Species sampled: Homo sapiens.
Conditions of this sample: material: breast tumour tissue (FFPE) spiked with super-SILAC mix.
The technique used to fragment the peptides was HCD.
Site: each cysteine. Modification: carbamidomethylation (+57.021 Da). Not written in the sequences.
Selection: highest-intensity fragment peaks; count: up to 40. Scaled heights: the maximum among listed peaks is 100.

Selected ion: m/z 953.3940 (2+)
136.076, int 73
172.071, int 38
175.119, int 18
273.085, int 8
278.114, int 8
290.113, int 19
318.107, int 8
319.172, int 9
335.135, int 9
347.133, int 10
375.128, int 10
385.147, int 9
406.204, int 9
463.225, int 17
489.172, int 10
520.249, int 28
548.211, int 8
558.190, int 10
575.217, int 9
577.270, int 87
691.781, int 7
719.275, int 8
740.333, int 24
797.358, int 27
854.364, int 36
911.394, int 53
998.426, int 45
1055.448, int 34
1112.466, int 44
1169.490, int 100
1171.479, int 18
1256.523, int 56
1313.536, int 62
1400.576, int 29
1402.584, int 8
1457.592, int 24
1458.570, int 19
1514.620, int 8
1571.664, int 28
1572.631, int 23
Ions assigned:
175.119 y1
319.172 y3
406.204 y4
463.225 y5
520.249 y6
577.270 y7
740.333 y8
797.358 y9
911.394 y11
998.426 y12
1055.448 y13
1112.466 y14
1169.490 y15
1256.523 y16
1313.536 y17
1400.576 y18
1457.592 y19
1514.620 y20
172.071 b2
335.135 b3
691.781 y18-H2O²⁺
318.107 b3-NH3
375.128 b4-NH3
489.172 b6-NH3
575.217 b7-H2O
719.275 b9-H2O
278.114 internal NY
136.076 immonium Y
Putative peptide: GNYGGGSGSGGGSGGGYGGGSGSR
Match confidence: 0.99
Close rivals: none found
Modifications: none
Elemental formula: C73H108N28O33
Mass error: +5.3 ppm
Intensity explained: 81%
Bond coverage: 20 of 23
Source protein: Keratin, type I cytoskeletal 9 (KRT9, P35527)
Position in protein: 556-579
Taxon: Homo sapiens
Neutral mass: 1904.773 Da
Order not shown by the fragments: G1-N2, G22-S23